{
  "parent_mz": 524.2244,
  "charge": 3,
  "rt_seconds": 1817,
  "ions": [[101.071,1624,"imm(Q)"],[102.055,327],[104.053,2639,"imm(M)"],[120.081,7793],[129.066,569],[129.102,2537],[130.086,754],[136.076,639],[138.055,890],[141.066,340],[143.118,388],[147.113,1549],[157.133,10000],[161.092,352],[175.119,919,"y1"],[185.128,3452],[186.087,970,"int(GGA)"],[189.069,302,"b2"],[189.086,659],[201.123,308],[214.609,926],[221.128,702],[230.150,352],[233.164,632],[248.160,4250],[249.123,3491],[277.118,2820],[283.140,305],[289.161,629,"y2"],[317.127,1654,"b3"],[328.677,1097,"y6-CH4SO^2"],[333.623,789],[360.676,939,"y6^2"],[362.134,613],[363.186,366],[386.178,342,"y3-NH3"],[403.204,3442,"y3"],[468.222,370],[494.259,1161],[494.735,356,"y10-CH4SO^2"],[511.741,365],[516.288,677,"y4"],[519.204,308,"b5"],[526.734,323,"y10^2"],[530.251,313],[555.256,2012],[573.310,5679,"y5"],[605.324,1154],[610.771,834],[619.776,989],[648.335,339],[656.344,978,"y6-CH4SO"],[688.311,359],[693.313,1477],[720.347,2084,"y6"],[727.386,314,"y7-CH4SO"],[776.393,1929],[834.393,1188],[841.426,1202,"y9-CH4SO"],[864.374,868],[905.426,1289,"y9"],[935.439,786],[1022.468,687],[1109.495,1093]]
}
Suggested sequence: MGQMAM[+15.9949]GGAM[+15.9949]GINNR
P(correct): 99%
Lower-ranked matches: -
Elemental formula: C59H103N21O21S4
Calculated mass: 1569.6520 Da
Matched intensity: 31%
Backbone bonds with an ion: 10 of 14
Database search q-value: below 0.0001
From protein: Non-POU domain-containing octamer-binding protein (Nono, Q99K48)
Protein positions: 386-400
Taxon: Mus musculus
Neutral mass: 1569.651 Da
Order not fixed by the main ion series: M1-G2, M4-A5, G7-A9

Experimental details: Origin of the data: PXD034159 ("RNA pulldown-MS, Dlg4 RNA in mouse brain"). Taxon: Mus musculus. Sample conditions: material: brain lysate; extract: RNA pulldown eluate (biotin elution). The digesting enzyme was trypsin. Spectrometer: Q Exactive HF.